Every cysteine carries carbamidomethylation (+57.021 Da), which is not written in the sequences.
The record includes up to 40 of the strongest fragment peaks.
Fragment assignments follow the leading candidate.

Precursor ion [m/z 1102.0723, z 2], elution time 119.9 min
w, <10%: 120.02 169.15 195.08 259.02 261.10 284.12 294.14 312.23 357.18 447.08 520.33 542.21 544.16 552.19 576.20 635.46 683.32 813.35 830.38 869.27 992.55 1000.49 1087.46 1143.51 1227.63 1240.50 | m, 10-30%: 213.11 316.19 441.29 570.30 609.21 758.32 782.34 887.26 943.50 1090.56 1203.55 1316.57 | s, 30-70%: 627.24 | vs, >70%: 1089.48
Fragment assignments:
520.33  y(4)
635.46  y(5) +D
782.34  y(6) +F
992.55  y(8) +PI
1089.48  y(9) +P
1203.55  y(10) +N
1316.57  y(11) +L
213.11  b(2) +(ac)-LG
312.23  b(3) +V
441.29  b(4) +E
570.30  b(5) +E
627.24  b(6) +G
758.32  b(7) +M
887.26  b(8) +E
1000.49  b(9) +L
195.08  b(2)-H2O
294.14  b(3)-H2O
552.19  b(5)-H2O
609.21  b(6)-H2O
869.27  b(8)-H2O
284.12  a(3)
542.21  a(5)
120.02  Imm-F
1090.56  y(9) isotope
Top candidate: (ac)-LGVEEGMELNPPIFDLFLK (confidence 85%)
PTMs: acetylation on the N-terminus | Matched intensity: 78% | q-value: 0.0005 | Measured neutral mass: 2202.130 Da | Residues whose order the peaks leave open: L1-G2, P12-I13, L16-K19

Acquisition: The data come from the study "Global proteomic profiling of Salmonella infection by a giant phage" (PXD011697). Species sampled: Salmonella phage SPN3US. Sample details: material: cells; medium: M9CA medium with glucose. The protein sample was treated with trypsin for digestion. Instrument | Orbitrap Fusion Lumos. Fragment tolerance: 0.5 m/z.